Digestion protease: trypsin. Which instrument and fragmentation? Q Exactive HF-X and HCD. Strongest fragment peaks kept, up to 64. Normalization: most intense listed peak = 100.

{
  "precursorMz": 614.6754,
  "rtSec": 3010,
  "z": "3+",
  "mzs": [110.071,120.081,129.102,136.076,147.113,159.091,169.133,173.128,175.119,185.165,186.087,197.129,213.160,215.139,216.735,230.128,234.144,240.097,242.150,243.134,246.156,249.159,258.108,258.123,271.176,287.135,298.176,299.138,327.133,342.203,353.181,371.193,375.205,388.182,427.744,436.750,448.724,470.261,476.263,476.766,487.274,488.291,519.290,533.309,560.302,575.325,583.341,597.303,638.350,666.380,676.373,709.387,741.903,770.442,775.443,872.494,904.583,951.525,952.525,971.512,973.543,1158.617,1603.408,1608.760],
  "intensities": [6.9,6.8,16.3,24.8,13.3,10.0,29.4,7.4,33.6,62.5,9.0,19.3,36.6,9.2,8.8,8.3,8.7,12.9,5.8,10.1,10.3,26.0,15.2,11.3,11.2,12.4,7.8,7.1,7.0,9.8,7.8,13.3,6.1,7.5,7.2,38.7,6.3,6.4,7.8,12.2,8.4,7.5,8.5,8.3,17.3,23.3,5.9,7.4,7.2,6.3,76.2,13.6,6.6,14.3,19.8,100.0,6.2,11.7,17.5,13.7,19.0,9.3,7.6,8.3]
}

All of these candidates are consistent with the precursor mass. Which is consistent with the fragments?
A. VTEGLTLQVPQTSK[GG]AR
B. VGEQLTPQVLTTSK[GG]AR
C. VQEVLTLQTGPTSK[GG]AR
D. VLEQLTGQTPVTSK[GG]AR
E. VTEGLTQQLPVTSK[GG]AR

D fits best. Totals of matched b and y ions: 5 for A, 6 for B, 5 for C, 15 for D and 8 for E.

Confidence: 99%
Annotated peaks:
- y1, 175.119
- y2, 246.156
- y3, 488.291
- y4, 575.325
- y5, 676.373
- y6, 775.443
- y7, 872.494
- y7++, 436.750
- y8, 973.543
- y8++, 487.274
- y10, 1158.617
- b2, 213.160
- b3, 342.203
- b4, 470.261
- b5, 583.341
- y7-H2O++, 427.744
- y13-H2O++, 741.903
- b6-H2O, 666.380
- a2, 185.165
- internal PV-CO, 169.133
- internal GQ, 186.087
- internal PV, 197.129
- internal LT, 215.139
- internal EQ-H2O, 240.097
- internal QL, 242.150
- internal LE, 243.134
- internal EQ, 258.108
- internal TGQ, 287.135
- internal TPV, 298.176
- internal LEQ-H2O, 353.181
- internal LEQ, 371.193
- internal TGQT, 388.182